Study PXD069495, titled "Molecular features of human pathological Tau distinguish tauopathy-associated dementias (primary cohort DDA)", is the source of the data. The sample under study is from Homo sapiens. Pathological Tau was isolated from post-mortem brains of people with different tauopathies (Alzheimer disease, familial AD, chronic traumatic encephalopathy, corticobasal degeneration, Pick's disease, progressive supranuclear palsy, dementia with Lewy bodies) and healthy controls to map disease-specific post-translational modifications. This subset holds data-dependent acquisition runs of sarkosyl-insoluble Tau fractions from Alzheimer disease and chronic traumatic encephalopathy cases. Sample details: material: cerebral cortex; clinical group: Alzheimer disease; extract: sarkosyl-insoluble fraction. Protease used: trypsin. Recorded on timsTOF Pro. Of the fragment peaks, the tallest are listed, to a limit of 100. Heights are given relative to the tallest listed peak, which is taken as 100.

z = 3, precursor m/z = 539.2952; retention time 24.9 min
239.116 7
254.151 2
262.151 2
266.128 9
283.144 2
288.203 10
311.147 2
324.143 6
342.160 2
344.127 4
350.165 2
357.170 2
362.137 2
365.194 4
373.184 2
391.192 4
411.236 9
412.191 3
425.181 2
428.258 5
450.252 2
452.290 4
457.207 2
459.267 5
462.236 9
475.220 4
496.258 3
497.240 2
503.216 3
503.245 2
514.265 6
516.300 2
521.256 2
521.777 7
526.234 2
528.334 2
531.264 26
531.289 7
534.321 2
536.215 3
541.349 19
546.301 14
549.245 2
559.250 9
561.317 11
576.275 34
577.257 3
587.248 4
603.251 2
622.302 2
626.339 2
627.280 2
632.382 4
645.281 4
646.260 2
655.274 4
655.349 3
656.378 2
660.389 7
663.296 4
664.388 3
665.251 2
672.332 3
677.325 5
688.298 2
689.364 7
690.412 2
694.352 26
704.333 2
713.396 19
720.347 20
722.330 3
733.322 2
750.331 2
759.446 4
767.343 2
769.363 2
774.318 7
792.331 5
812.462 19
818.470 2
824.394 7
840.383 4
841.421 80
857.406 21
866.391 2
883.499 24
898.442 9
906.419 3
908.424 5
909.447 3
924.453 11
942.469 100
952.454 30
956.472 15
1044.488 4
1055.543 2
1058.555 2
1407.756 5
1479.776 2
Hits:
* HAVGPVVVHC[Propionamide]SAGVGR (90%)
Precursor mass error: +13.9 ppm; Taxon: Homo sapiens; Measured neutral mass: 1614.864 Da; Stretches of unproven order: H1-A2, V3-G4, P5-V6, A12-R16
Annotated peaks: {"459.27": "y5", "546.30": "y6", "720.35": "y7", "857.41": "y8", "956.47": "y9", "1055.54": "y10", "626.34": "y12^2", "1407.76": "y14", "365.19": "b4", "561.32": "b6", "660.39": "b7", "759.45": "b8", "840.38": "y8-17"}